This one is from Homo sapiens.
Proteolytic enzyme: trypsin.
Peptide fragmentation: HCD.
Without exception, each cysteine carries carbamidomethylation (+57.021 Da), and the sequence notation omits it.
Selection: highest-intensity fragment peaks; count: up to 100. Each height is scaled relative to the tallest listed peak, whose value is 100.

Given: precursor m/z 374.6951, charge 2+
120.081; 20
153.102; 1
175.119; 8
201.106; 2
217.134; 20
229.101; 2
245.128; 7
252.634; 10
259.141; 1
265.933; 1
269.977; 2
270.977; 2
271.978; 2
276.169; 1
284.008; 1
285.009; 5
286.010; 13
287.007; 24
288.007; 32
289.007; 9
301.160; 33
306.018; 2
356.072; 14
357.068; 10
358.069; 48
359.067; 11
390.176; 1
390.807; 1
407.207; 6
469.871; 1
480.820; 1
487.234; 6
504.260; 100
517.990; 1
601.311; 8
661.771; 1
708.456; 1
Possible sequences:
1. FPPMTR (99%)
Modifications: none
Elemental formula: C34H53N9O8S
Theoretical neutral mass: 747.3738 Da
Mass error: +2.5 ppm
Share of listed intensity explained: 55%
Bond coverage: 5 of 5
Protein: Nuclear protein AMMECR1 (AMMECR1, Q9Y4X0)
Residues: 202-207
Species: Homo sapiens
Neutral mass: 747.376 Da
Identified fragments: 175.119 y1 | 276.169 y2 | 407.207 y3 | 504.260 y4 | 252.634 y4++ | 601.311 y5 | 301.160 y5++ | 245.128 b2 | 259.141 y2-NH3 | 487.234 y4-NH3 | 217.134 a2 | 201.106 internal PM-CO | 229.101 internal PM | 120.081 imm F